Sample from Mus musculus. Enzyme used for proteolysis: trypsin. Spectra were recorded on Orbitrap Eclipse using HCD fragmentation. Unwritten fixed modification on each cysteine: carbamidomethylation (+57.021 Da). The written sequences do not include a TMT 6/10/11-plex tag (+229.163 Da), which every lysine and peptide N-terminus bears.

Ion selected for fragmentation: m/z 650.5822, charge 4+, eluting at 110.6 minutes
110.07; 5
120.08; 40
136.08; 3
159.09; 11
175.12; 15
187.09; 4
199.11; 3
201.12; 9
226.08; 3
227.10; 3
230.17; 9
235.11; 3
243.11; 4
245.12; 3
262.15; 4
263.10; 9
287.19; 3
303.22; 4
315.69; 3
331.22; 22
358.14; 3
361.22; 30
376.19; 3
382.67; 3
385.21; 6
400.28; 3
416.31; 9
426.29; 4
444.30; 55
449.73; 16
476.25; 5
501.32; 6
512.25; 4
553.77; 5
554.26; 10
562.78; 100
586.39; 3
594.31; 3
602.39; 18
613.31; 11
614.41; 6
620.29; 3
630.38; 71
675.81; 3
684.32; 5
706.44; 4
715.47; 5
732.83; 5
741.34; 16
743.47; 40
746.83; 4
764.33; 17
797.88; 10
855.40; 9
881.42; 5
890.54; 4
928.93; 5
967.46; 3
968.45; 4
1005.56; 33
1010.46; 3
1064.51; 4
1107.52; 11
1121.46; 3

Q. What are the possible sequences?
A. TLWLFDINQDPEERHDVSR (0.99)

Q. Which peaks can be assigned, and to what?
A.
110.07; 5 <imm(H)>
120.08; 40 <imm(F)>
136.08; 3 <unknown>
159.09; 11 <imm(W)>
175.12; 15 <y1>
187.09; 4 <unknown>
199.11; 3 <int. PE-CO>
201.12; 9 <unknown>
226.08; 3 <unknown>
227.10; 3 <int. PE>
230.17; 9 <cleaved tag>
235.11; 3 <int. FD-CO>
243.11; 4 <int. NQ>
245.12; 3 <y2-NH3>
262.15; 4 <y2>
263.10; 9 <int. FD>
287.19; 3 <unknown>
303.22; 4 <a1>
315.69; 3 <unknown>
331.22; 22 <b1>
358.14; 3 <int. NQD>
361.22; 30 <y3>
376.19; 3 <int. LFD>
382.67; 3 <unknown>
385.21; 6 <y6++>
400.28; 3 <unknown>
416.31; 9 <a2>
426.29; 4 <b2-H2O>
444.30; 55 <b2>
449.73; 16 <y7++>
476.25; 5 <y4>
501.32; 6 <unknown>
512.25; 4 <int. PEER>
553.77; 5 <y9-H2O++>
554.26; 10 <y9-NH3++>
562.78; 100 <y9++>
586.39; 3 <unknown>
594.31; 3 <unknown>
602.39; 18 <a3>
613.31; 11 <y5>
614.41; 6 <unknown>
620.29; 3 <y10++>
630.38; 71 <b3>
675.81; 3 <y11-NH3++>
684.32; 5 <y11++>
706.44; 4 <unknown>
715.47; 5 <a4>
732.83; 5 <y12-NH3++>
741.34; 16 <y12++>
743.47; 40 <b4>
746.83; 4 <unknown>
764.33; 17 <int. PEERHD>
797.88; 10 <y13++>
855.40; 9 <y14++>
881.42; 5 <y7-NH3>
890.54; 4 <b5>
928.93; 5 <y15++>
967.46; 3 <unknown>
968.45; 4 <unknown>
1005.56; 33 <b6>
1010.46; 3 <y8-NH3>
1064.51; 4 <unknown>
1107.52; 11 <y9-NH3>
1121.46; 3 <unknown>

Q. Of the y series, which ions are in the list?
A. y1, y2, y3, y4, y5, y6, y7, y9, y10, y11, y12, y13, y14 and y15.

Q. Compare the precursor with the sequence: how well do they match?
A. The theoretical value, m/z 650.5830, yields a relative error of -1.3 ppm.

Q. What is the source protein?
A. Arylsulfatase B (Arsb, P50429), residues 472 to 490.

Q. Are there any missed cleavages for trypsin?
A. missed=1; after R14.